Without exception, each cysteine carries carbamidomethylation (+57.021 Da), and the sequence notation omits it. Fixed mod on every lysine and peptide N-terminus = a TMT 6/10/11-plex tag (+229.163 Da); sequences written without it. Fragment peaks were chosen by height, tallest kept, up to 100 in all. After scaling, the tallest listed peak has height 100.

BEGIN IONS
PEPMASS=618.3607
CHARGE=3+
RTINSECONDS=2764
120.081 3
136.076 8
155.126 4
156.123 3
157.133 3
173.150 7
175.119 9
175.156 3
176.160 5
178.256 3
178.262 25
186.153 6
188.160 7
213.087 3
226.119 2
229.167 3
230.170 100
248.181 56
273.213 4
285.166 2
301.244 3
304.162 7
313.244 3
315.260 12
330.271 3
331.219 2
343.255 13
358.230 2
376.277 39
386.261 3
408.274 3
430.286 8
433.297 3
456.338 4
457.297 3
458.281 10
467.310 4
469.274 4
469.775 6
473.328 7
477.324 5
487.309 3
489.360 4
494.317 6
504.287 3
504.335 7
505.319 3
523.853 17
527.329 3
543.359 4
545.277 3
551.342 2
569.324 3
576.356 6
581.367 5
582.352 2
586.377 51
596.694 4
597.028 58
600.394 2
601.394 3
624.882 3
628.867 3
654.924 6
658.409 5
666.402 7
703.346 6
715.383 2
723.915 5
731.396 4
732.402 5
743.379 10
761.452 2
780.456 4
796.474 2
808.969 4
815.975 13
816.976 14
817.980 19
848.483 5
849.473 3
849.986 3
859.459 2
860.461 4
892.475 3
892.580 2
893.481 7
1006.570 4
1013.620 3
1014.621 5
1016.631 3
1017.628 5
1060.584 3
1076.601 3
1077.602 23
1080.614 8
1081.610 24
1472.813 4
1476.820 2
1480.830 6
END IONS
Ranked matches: {"LDM(ox)SDLKAEK": "90%"}
Modifications: oxidation on M3 | Chemical formula: C72[13C]12H144N15[15N]3O25S | Monoisotopic mass: 1852.0584 Da | Precursor error: +1.0 ppm | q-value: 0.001 | Order not shown by the fragments: none
Labelled peaks:
whole tag: 230.17
a1+: 315.26
b1+: 343.26
y1+: 376.28
a2+: 430.29
b2+: 458.28
y4++: 467.31
y2-H2O+: 487.31
y2+: 505.32
y5++: 523.85
y3+: 576.36
y6++: 581.37
p-CH4SO+++: 597.03
y7++: 624.88
b5-CH4SO+: 743.38

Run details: organism=Cricetulus griseus. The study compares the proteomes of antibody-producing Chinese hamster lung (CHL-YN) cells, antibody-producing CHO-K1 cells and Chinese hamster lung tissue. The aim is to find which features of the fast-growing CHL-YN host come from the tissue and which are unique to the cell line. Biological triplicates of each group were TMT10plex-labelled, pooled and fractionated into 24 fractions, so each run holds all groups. Sample conditions: tmt channels: CHO-K1-IgG cells, CHL-YN-IgG cells, lung tissue (triplicates); fraction: 12. The proteins underwent trypsin digestion. Fragmentation by HCD; spectra measured on Orbitrap Fusion Lumos.